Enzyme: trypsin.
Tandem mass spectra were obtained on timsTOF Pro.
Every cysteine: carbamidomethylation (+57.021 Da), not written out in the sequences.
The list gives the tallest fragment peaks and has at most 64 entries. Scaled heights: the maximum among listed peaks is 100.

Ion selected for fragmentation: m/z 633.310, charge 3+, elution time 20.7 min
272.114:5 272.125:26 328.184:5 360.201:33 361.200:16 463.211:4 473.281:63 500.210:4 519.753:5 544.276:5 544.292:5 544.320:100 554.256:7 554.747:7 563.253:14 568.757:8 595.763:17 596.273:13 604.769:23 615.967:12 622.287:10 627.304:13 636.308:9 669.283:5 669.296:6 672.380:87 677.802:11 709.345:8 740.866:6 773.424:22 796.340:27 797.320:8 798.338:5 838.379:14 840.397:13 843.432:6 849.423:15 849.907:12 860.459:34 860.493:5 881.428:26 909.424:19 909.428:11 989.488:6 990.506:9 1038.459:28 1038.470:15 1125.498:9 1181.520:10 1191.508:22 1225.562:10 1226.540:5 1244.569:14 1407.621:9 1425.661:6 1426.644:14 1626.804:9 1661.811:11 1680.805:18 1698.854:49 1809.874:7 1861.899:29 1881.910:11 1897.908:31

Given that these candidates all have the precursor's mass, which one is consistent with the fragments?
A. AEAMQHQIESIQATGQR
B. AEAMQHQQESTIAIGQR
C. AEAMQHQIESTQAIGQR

Candidate C. How many b and y ions match? 12 for A, 9 for B and 18 for C.

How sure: very high
Annotated peaks:
* 272.125 = b3
* 328.184 = y6-17^2+
* 360.201 = y3
* 473.281 = y4
* 544.320 = y5
* 554.256 = b10-18^2+
* 554.747 = b10-17^2+
* 563.253 = b10^2+
* 604.769 = b11-18^2+
* 627.304 = precursor-18^3+
* 669.296 = b12-17^2+
* 672.380 = y6
* 677.802 = b12^2+
* 773.424 = y7
* 796.340 = b7
* 843.432 = y8-17
* 849.423 = y15^2+
* 860.459 = y8
* 881.428 = a8
* 909.424 = b8
* 989.488 = y9
* 1038.470 = b9
* 1125.498 = b10
* 1226.540 = b11
* 1407.621 = b13-18
* 1425.661 = b13
* 1626.804 = y14
* 1680.805 = y15-17
* 1809.874 = y16-17
* 1897.908 = precursor